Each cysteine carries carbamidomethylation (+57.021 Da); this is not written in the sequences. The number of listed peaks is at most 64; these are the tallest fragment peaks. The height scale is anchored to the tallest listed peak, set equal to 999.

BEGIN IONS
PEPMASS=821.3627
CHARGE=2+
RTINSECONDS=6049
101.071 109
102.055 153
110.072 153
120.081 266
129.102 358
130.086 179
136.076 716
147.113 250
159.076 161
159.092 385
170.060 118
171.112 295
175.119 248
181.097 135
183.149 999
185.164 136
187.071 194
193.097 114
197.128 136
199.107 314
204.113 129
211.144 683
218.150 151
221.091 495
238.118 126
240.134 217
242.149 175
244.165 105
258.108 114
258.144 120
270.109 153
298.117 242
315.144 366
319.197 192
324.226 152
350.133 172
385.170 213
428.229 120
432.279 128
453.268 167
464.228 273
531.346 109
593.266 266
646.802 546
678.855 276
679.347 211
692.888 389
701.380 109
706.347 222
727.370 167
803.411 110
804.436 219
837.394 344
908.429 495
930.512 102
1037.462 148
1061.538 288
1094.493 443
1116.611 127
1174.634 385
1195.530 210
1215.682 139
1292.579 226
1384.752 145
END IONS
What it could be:
#1 YGEPTGEAMLESAMR (confidence 99%)
Modifications: none; Monoisotopic mass: 1640.7174 Da; Error: -4.0 ppm; Measured neutral mass: 1640.711 Da; Order not shown by the fragments: Y1-G2, S12-M14
Fragment matches: 102.06 E immonium | 136.08 Y immonium | 175.12 y(1) | 193.10 a(2) | 221.09 b(2) | 258.11 GEA internal | 350.13 b(3) | 385.17 GEPT internal | 464.23 y(4) | 593.27 y(5) | 646.80 y(12)^2 | 706.35 y(6) | 837.39 y(7) | 908.43 y(8) | 1037.46 y(9) | 1094.49 y(10) | 1195.53 y(11)

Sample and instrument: Protease: trypsin. The spectra come from Q Exactive, and fragmentation was by HCD.